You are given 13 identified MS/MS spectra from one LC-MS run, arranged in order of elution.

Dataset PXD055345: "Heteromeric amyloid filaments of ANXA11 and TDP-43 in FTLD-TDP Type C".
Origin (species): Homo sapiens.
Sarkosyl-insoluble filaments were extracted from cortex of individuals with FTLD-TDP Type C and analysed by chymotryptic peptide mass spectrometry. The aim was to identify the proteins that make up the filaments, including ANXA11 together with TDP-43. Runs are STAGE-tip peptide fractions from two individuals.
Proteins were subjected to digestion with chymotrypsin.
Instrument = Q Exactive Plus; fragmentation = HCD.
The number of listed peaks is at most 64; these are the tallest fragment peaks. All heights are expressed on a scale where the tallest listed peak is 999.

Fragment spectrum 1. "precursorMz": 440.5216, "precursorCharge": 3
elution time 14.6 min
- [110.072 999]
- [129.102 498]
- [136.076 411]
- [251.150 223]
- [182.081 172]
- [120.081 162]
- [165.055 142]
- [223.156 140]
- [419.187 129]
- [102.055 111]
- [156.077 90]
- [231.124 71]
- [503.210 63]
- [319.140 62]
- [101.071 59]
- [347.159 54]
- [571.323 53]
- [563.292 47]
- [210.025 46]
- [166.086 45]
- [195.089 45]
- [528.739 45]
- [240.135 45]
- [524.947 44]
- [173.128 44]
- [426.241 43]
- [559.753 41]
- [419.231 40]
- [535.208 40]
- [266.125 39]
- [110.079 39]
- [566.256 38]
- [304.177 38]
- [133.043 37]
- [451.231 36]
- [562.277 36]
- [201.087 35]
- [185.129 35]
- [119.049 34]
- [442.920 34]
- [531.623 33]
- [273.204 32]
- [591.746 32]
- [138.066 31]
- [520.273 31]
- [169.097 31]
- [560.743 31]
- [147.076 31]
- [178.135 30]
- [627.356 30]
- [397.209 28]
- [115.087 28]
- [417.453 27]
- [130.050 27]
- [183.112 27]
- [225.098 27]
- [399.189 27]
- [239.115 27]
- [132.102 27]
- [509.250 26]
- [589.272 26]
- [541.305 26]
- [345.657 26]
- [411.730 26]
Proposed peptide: HLAEDC[+57.0215]M[+15.9949]KHY
Certainty: almost certain, 99%
Next best: none
Intensity explained: 52%; Cleavages seen: 6 of 9; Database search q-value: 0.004; Protein match: Syntaxin-binding protein 1 (STXBP1, P61764)
Assignments: 102.055 imm. E; 110.072 imm. H; 133.043 imm. C(cam); 136.076 imm. Y; 182.081 y1; 185.129 internal-LA; 201.087 internal-AE; 223.156 a2; 251.150 b2; 304.177 b3-H2O; 319.140 y2; 419.187 precursor-CH4SO^3+; 451.231 b4; 503.210 y8-CH4SO^2+; 535.208 y8^2+; 559.753 y9-CH4SO^2+; 566.256 b5; 591.746 y9^2+

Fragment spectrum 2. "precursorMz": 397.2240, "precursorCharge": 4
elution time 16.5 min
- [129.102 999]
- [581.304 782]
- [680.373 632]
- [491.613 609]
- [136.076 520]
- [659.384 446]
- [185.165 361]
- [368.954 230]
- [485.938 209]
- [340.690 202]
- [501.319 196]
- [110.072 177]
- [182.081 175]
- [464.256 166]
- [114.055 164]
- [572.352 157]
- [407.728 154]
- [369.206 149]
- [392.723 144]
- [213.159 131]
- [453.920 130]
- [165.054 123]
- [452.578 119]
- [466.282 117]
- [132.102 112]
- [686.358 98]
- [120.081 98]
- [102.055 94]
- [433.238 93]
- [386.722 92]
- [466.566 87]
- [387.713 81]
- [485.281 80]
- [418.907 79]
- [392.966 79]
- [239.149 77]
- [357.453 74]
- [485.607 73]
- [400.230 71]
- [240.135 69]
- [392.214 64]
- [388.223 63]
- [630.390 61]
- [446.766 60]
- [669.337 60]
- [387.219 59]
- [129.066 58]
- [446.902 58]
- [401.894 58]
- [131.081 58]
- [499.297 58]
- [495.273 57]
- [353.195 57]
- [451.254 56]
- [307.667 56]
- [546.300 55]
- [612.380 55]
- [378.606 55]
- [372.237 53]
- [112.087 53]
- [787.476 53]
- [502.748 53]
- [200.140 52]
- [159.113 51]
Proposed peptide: [+42.0106]-ASRKENAKSANRVL
Certainty: almost certain, 98%
Next best: none
Intensity explained: 28%; Cleavages seen: 9 of 13; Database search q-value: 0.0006; Protein match: Peroxisome biogenesis factor 2 (PEX2, P28328)
Assignments: 102.055 imm. E; 112.087 imm. R-NH3; 114.055 b1; 132.102 y1; 213.159 y2-H2O; 307.667 b5^2+; 372.237 internal-SRK; 392.723 precursor-H2O^4+; 392.966 precursor-NH3^4+; 452.578 b12^3+; 464.256 b8^2+; 485.281 b4; 485.607 b13^3+; 491.613 y13^3+; 501.319 y4; 572.352 y5; 659.384 y6; 787.476 y7

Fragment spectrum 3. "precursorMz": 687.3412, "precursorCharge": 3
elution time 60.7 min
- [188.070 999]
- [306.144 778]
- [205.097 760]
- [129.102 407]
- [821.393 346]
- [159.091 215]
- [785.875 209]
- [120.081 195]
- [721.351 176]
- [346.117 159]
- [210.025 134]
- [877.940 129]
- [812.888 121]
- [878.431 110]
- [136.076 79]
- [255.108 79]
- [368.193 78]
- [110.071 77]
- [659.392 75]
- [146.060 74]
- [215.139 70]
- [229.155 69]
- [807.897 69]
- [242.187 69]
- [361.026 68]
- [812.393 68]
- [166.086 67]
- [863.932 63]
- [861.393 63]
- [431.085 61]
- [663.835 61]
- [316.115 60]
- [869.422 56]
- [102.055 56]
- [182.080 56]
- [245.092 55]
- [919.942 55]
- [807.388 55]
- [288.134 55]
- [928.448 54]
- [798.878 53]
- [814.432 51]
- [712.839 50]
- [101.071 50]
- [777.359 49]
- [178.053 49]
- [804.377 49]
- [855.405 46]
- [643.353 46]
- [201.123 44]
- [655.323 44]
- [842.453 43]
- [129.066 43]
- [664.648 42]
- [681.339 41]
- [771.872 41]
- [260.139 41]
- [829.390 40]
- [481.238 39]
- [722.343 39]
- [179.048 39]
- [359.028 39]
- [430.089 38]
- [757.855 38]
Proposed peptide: IKVTRDEGGNQQDEAITW
Certainty: highly likely, 90%
Next best: none
Intensity explained: 48%; Cleavages seen: 7 of 17; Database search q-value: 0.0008; Protein match: Bifunctional arginine demethylase and lysyl-hydroxylase JMJD6 (JMJD6, Q6NYC1)
Assignments: 101.071 imm. Q; 102.055 imm. E; 159.091 imm. W; 201.123 internal-VT; 205.097 y1; 215.139 internal-IT; 242.187 b2; 288.134 y2-H2O; 306.144 y2; 316.115 internal-DEA; 655.323 b12-NH3^2+; 663.835 b12^2+; 681.339 precursor-H2O^3+; 712.839 b13-NH3^2+; 721.351 b13^2+; 777.359 b14-NH3^2+; 785.875 b14^2+; 812.393 b15-H2O^2+; 812.888 b15-NH3^2+; 821.393 b15^2+; 869.422 b16-NH3^2+; 877.940 b16^2+; 919.942 b17-NH3^2+; 928.448 b17^2+

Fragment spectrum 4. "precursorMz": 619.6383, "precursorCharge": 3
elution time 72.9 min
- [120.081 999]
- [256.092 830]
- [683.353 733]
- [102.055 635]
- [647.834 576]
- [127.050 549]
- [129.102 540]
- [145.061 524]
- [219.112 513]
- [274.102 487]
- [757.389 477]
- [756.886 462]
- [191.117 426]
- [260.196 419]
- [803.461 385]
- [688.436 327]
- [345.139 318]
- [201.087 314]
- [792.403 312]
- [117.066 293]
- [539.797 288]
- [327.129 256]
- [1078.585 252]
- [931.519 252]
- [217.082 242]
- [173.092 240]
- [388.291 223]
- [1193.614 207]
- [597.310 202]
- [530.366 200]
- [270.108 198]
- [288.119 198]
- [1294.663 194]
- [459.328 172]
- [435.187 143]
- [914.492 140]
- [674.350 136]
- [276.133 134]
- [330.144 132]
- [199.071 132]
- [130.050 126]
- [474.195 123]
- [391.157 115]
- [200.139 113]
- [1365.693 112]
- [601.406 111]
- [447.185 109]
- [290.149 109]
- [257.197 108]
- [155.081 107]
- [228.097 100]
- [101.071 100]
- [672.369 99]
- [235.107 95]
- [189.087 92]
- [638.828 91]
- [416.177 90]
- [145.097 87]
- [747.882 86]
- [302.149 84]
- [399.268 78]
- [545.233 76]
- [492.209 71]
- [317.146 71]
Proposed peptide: GSEAFATDFQDSAAAKKL
Certainty: almost certain, 99%
Next best: none
Intensity explained: 92%; Cleavages seen: 15 of 17; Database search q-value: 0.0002; Protein match: Alpha-1-antichymotrypsin (SERPINA3, P01011)
Assignments: 101.071 imm. Q; 102.055 imm. E; 117.066 a2; 120.081 imm. F; 127.050 b2-H2O; 145.061 b2; 145.097 internal-AT-CO; 155.081 internal-AT-H2O; 173.092 internal-AT; 189.087 internal-SE-CO; 191.117 internal-AF-CO; 199.071 internal-SE-H2O; 200.139 internal-AK; 201.087 internal-EA; 217.082 internal-SE; 219.112 internal-AF; 256.092 b3-H2O; 257.197 internal-KK; 260.196 y2; 270.108 internal-SEA-H2O; 274.102 b3; 276.133 internal-FQ; 288.119 internal-SEA; 290.149 internal-AFA; 317.146 a4; 327.129 b4-H2O; 345.139 b4; 388.291 y3; 391.157 internal-DFQ; 399.268 internal-AAKK; 435.187 internal-SEAF; 459.328 y4; 474.195 b5-H2O; 492.209 b5; 530.366 y5; 539.797 y10^2+; 545.233 b6-H2O; 597.310 y11^2+; 601.406 y6; 638.828 y12-H2O^2+; 647.834 y12^2+; 674.350 y13-H2O^2+; 683.353 y13^2+; 688.436 y7; 747.882 y14-H2O^2+; 756.886 y14^2+; 757.389 y14^2+ 13C; 792.403 y15^2+; 803.461 y8; 914.492 y9-NH3; 931.519 y9; 1078.585 y10; 1193.614 y11; 1294.663 y12; 1365.693 y13

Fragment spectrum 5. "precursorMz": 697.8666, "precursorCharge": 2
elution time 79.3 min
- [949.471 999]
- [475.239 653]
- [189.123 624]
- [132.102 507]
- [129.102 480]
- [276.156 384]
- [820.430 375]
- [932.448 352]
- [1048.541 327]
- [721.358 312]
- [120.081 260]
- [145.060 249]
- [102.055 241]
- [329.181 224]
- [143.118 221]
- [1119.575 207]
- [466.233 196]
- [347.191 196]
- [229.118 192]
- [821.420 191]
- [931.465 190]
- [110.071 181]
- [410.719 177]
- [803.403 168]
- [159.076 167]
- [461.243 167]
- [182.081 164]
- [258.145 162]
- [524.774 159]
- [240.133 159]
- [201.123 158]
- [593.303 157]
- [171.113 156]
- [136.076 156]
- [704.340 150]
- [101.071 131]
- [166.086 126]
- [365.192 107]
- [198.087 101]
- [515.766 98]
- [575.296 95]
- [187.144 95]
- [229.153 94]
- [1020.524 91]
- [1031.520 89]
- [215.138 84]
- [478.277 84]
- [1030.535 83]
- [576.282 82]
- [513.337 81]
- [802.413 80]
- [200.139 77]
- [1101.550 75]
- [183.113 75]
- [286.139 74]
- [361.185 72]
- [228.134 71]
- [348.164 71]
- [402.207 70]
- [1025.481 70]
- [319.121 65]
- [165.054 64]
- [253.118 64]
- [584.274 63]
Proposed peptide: QVHLDQVEVASGL
Certainty: almost certain, 99%
Next best: none
Intensity explained: 74%; Cleavages seen: 11 of 12; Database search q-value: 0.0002; Protein match: Cathepsin D (CTSD, P07339)
Assignments: 101.071 a1; 102.055 imm. E; 110.071 imm. H; 132.102 y1; 145.060 internal-SG; 159.076 internal-AS; 171.113 y2-H2O; 189.123 y2; 200.139 a2; 201.123 internal-LD-CO; 228.134 b2; 229.118 internal-LD; 258.145 y3-H2O; 276.156 y3; 329.181 y4-H2O; 347.191 y4; 348.164 b3-NH3; 361.185 b6^2+; 365.192 b3; 402.207 b7-NH3^2+; 410.719 b7^2+; 466.233 b8-H2O^2+; 475.239 b8^2+; 478.277 b4; 515.766 b9-H2O^2+; 524.774 b9^2+; 576.282 b5-NH3; 593.303 b5; 704.340 b6-NH3; 721.358 b6; 802.413 b7-H2O; 803.403 b7-NH3; 820.430 b7; 931.465 b8-H2O; 932.448 b8-NH3; 949.471 b8; 1030.535 y10; 1031.520 b9-NH3; 1048.541 b9; 1119.575 b10

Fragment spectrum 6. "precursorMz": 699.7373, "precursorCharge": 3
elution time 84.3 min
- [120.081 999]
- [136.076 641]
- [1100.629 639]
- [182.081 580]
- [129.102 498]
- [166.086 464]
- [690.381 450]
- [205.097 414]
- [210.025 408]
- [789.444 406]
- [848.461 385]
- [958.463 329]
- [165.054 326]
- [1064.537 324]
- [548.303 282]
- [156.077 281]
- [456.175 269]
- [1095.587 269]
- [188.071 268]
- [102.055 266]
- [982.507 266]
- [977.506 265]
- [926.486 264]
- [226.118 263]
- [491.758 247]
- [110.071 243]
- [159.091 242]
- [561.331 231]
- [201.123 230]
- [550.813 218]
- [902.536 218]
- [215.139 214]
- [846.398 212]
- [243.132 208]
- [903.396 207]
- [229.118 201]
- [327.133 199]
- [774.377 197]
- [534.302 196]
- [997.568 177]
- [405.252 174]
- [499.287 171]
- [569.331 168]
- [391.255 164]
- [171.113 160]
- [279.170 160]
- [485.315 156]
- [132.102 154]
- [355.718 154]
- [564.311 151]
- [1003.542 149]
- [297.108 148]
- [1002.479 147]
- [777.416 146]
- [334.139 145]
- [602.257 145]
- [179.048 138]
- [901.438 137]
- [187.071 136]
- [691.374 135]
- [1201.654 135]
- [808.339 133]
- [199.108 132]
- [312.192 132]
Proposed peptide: TRKVPQVSTPTLVEVSRSL
Certainty: almost certain, 99%
Next best: none
Intensity explained: 23%; Cleavages seen: 9 of 18; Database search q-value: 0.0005; Protein match: Albumin (ALB, P02769)
Assignments: 102.055 imm. E; 132.102 y1; 201.123 y2-H2O; 312.192 internal-PTL; 355.718 b6^2+; 405.252 b7^2+; 485.315 b4; 499.287 b9^2+; 550.813 y10^2+; 561.331 y5; 690.381 y6; 789.444 y7; 902.536 y8; 997.568 b9; 1100.629 y10

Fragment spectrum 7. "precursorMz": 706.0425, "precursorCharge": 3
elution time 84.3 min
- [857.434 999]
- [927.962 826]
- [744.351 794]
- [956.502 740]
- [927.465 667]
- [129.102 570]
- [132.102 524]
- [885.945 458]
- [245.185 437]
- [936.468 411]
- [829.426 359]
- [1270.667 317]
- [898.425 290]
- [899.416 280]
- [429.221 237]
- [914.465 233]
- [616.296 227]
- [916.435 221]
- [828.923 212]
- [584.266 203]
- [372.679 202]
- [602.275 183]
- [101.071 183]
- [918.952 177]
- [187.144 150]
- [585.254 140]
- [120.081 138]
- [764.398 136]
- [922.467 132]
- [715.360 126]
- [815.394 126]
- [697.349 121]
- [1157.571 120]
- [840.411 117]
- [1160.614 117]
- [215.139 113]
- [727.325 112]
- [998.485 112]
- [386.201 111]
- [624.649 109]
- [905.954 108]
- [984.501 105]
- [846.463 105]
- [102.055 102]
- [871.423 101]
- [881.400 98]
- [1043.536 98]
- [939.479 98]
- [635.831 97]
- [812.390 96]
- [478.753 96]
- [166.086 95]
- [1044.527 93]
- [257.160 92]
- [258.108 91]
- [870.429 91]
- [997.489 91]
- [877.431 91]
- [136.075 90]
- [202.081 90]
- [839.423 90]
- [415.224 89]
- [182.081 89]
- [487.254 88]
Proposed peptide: KQETEQLVSNLKEENTLL
Certainty: almost certain, 99%
Next best: none
Intensity explained: 71%; Cleavages seen: 15 of 17; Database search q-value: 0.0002; Protein match: Unconventional myosin-Va (MYO5A, Q9Y4I1)
Assignments: 101.071 imm. Q; 102.055 imm. E; 120.081 b2-H2O^2+; 132.102 y1; 187.144 internal-TL-CO; 202.081 internal-SN; 215.139 internal-TL; 245.185 y2; 257.160 b2; 258.108 internal-QE; 372.679 b6^2+; 386.201 b3; 429.221 b7^2+; 478.753 b8^2+; 487.254 b4; 616.296 b5; 635.831 b11^2+; 727.325 b6-NH3; 744.351 b6; 764.398 b13^2+; 828.923 b14^2+; 829.426 y7-NH3; 839.423 b7-H2O; 840.411 b7-NH3; 846.463 y7; 857.434 b7; 877.431 b15-NH3^2+; 885.945 b15^2+; 927.465 b16-H2O^2+; 927.962 b16-NH3^2+; 936.468 b16^2+; 939.479 b8-NH3; 956.502 b8; 984.501 b17-NH3^2+; 1043.536 b9; 1157.571 b10; 1160.614 y10; 1270.667 b11

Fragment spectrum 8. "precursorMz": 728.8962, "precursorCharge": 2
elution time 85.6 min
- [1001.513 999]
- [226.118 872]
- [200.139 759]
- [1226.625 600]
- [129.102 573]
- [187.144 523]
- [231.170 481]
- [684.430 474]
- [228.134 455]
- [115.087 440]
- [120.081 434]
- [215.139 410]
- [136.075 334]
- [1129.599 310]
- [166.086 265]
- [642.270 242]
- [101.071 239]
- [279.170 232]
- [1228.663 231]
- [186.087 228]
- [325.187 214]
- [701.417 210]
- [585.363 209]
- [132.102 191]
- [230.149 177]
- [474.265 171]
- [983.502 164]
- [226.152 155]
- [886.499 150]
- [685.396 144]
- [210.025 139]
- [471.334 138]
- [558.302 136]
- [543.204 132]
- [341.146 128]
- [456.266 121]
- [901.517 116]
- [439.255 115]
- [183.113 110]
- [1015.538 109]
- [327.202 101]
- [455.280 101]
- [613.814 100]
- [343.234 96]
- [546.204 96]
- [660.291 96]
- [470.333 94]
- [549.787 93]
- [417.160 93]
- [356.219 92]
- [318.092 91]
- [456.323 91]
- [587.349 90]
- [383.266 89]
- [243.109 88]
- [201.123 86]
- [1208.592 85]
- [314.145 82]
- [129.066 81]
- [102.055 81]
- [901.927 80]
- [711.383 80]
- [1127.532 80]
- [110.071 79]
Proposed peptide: TKLLEVSDDPQVL
Certainty: almost certain, 99%
Next best: none
Intensity explained: 33%; Cleavages seen: 9 of 12; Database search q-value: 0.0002; Protein match: V-type proton ATPase subunit H (ATP6V1H, Q9UI12)
Assignments: 101.071 imm. Q; 102.055 imm. E; 132.102 y1; 230.149 b2; 231.170 y2; 318.092 internal-SDD; 325.187 internal-PQV; 341.146 internal-DPQ; 343.234 b3; 356.219 internal-LLE; 417.160 internal-VSDD; 439.255 y4-NH3; 456.323 b4; 549.787 b10^2+; 585.363 b5; 613.814 b11^2+; 684.430 b6; 983.502 b9-H2O; 1001.513 b9; 1226.625 b11

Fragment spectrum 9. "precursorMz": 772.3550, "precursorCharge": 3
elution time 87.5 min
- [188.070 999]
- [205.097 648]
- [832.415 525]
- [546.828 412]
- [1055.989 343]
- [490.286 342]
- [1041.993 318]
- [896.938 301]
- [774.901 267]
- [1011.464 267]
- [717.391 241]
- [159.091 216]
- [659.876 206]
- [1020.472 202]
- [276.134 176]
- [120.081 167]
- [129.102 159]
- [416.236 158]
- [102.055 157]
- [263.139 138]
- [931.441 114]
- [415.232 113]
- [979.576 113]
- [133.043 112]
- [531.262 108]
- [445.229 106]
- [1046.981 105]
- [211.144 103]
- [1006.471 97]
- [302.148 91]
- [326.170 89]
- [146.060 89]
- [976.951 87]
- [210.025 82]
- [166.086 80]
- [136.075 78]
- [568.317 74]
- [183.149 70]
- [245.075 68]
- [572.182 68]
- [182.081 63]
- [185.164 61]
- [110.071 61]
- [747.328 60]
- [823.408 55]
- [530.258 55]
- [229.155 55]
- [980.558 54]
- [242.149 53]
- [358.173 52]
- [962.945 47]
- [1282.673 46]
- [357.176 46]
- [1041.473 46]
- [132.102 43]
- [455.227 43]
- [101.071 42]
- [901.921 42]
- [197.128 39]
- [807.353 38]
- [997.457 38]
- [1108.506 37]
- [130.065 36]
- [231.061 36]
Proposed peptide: VRRIPLEDIPEDDDEC[+57.0215]SAW
Certainty: almost certain, 99%
Next best: none
Intensity explained: 59%; Cleavages seen: 11 of 18; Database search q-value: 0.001; Protein match: 1-acyl-sn-glycerol-3-phosphate acyltransferase delta (AGPAT4, Q9NRZ5)
Assignments: 102.055 imm. E; 120.081 b2-NH3^2+; 133.043 imm. C(cam); 159.091 imm. W; 183.149 internal-IP-CO; 205.097 y1; 211.144 internal-IP; 231.061 internal-DD; 245.075 internal-ED; 276.134 y2; 326.170 internal-DIP; 490.286 b8^2+; 546.828 b9^2+; 572.182 internal-PEDDD; 659.876 b11^2+; 717.391 b12^2+; 774.901 b13^2+; 823.408 b14-H2O^2+; 832.415 b14^2+; 896.938 b15^2+; 976.951 b16^2+; 979.576 b8; 1011.464 b17-H2O^2+; 1020.472 b17^2+; 1046.981 b18-H2O^2+; 1055.989 b18^2+; 1108.506 y18^2+

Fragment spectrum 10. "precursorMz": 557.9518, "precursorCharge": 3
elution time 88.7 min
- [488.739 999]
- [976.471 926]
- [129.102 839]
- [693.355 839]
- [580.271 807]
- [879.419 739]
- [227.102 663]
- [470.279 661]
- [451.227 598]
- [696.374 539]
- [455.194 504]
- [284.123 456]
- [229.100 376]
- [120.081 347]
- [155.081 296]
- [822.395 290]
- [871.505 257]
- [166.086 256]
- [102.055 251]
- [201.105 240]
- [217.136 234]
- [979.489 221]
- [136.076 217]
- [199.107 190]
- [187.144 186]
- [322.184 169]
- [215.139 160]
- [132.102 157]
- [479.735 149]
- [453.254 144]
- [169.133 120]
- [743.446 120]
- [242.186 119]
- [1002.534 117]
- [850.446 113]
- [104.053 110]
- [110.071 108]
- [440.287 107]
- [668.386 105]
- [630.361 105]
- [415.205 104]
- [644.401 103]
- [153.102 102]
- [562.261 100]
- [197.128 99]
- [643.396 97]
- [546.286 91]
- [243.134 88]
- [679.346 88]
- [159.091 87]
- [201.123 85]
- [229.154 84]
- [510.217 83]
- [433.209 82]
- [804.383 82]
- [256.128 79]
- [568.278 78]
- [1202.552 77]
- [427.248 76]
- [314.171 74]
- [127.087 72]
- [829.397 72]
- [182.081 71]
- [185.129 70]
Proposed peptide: KLPMPEPGELEERF
Certainty: almost certain, 99%
Next best: none
Intensity explained: 74%; Cleavages seen: 10 of 13; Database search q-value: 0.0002; Protein match: Formin-like protein 2 (FMNL2, Q96PY5)
Assignments: 102.055 imm. E; 104.053 imm. M; 120.081 imm. F; 127.087 internal-PG-CO; 155.081 internal-PG; 166.086 y1; 199.107 internal-PE-CO; 201.105 internal-PM-CO; 215.139 internal-EL-CO; 227.102 internal-PE; 229.100 internal-PM; 242.186 b2; 243.134 internal-EL; 284.123 internal-EPG; 322.184 y2; 451.227 y3; 453.254 b4-NH3; 455.194 internal-PMPE; 470.279 b4; 479.735 y8-H2O^2+; 488.739 y8^2+; 510.217 internal-PEPGE; 562.261 y4-H2O; 580.271 y4; 679.346 b6-NH3; 693.355 y5; 696.374 b6; 804.383 y6-H2O; 822.395 y6; 850.446 b8; 879.419 y7; 976.471 y8; 979.489 b9

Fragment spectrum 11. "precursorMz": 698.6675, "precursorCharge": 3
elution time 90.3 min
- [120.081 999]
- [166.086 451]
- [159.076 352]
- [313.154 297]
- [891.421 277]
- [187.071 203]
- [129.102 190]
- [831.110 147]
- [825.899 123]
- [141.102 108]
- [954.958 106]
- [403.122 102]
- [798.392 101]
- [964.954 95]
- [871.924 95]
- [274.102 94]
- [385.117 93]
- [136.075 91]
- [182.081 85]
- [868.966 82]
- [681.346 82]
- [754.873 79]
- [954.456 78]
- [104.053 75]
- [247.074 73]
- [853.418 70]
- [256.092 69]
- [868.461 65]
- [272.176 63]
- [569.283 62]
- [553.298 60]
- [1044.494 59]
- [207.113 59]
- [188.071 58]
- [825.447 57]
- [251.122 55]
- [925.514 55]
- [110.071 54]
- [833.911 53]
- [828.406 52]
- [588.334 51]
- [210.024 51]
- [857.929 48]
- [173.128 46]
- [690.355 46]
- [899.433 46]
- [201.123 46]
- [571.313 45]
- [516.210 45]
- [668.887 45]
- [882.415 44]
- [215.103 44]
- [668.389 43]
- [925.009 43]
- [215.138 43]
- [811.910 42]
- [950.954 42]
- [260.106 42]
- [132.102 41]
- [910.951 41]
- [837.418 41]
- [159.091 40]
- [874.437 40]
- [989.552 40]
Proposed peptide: DASFETKESRKEELMFF
Certainty: highly likely, 90%
Next best: none
Intensity explained: 53%; Cleavages seen: 6 of 16; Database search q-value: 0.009; Protein match: Destrin (DSTN, P60981)
Assignments: 104.053 imm. M; 120.081 imm. F; 159.076 a2; 166.086 y1; 187.071 b2; 256.092 b3-H2O; 274.102 b3; 313.154 y2; 825.899 b14^2+; 828.406 y13-H2O^2+; 837.418 y13^2+; 882.415 b15-H2O^2+; 891.421 b15^2+; 910.951 y14^2+; 954.456 y15^2+; 954.958 y15^2+ 13C; 964.954 b16^2+

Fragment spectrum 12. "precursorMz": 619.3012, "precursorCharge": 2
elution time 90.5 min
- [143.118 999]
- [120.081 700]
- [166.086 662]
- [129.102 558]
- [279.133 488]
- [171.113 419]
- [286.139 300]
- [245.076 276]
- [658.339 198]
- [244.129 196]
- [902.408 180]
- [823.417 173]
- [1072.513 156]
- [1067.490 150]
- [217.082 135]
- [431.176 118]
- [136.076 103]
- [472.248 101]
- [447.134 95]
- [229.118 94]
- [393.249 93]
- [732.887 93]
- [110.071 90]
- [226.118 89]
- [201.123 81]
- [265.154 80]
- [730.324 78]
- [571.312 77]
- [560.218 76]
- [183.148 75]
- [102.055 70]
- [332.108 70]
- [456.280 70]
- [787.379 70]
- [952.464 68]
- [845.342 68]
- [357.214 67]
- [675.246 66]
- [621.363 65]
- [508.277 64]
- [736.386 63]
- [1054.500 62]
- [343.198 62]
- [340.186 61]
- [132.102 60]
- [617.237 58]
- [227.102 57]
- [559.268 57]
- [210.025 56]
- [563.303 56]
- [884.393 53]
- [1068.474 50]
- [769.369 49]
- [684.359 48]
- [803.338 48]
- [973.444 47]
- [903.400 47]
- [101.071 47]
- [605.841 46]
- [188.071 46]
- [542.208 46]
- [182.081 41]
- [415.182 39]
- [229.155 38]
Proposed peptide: GLDESDLDKVF
Certainty: almost certain, 99%
Next best: none
Intensity explained: 63%; Cleavages seen: 9 of 10; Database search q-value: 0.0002; Protein match: 2-oxoglutarate dehydrogenase complex component E1 (OGDH, Q02218)
Assignments: 102.055 imm. E; 120.081 imm. F; 143.118 a2; 166.086 y1; 171.113 b2; 201.123 internal-LD-CO; 217.082 internal-ES; 229.118 internal-LD; 244.129 internal-DK; 245.076 internal-DE; 265.154 y2; 286.139 b3; 332.108 internal-DES; 343.198 internal-DKV; 357.214 internal-LDK; 393.249 y3; 415.182 b4; 431.176 internal-SDLD; 447.134 internal-DESD; 456.280 internal-LDKV; 508.277 y4; 617.237 b6; 621.363 y5; 730.324 b7; 736.386 y6; 823.417 y7; 952.464 y8; 973.444 b9; 1054.500 b10-H2O; 1067.490 y9; 1072.513 b10

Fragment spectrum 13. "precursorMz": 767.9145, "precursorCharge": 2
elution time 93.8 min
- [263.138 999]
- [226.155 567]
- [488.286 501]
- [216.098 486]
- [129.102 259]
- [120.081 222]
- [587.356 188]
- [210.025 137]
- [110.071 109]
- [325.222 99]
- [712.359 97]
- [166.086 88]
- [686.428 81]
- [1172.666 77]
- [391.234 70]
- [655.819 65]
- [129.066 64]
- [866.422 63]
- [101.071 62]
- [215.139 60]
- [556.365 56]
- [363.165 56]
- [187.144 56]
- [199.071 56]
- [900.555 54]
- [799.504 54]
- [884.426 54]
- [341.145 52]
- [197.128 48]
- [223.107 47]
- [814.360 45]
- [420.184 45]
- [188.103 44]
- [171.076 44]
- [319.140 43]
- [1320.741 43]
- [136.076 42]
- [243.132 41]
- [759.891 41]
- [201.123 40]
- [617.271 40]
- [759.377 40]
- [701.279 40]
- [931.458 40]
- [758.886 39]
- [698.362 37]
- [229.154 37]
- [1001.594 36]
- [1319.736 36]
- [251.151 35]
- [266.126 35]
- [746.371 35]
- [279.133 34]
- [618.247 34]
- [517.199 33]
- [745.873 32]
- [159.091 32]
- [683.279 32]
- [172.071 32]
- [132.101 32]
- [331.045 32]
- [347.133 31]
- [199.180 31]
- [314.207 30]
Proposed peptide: TNFGNTTIVVPKPF
Certainty: almost certain, 99%
Next best: none
Intensity explained: 69%; Cleavages seen: 12 of 13; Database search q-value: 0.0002; Protein match: UDP-N-acetylglucosamine--dolichyl-phosphate N-acetylglucosaminephosphotransferase (DPAGT1, Q9H3H5)
Assignments: 120.081 imm. F; 166.086 y1; 172.071 internal-GN; 187.144 internal-TI-CO; 188.103 a2; 197.128 internal-VP; 199.071 b2-NH3; 215.139 internal-TI; 216.098 b2; 226.155 internal-PK; 263.138 y2; 314.207 internal-TIV; 319.140 internal-NFG; 325.222 internal-VPK; 363.165 b3; 391.234 y3; 420.184 b4; 488.286 y4; 517.199 b5-NH3; 587.356 y5; 617.271 b6-H2O; 618.247 b6-NH3; 686.428 y6; 799.504 y7; 900.555 y8; 931.458 b9-NH3; 1001.594 y9; 1172.666 y11; 1319.736 y12; 1320.741 y12 13C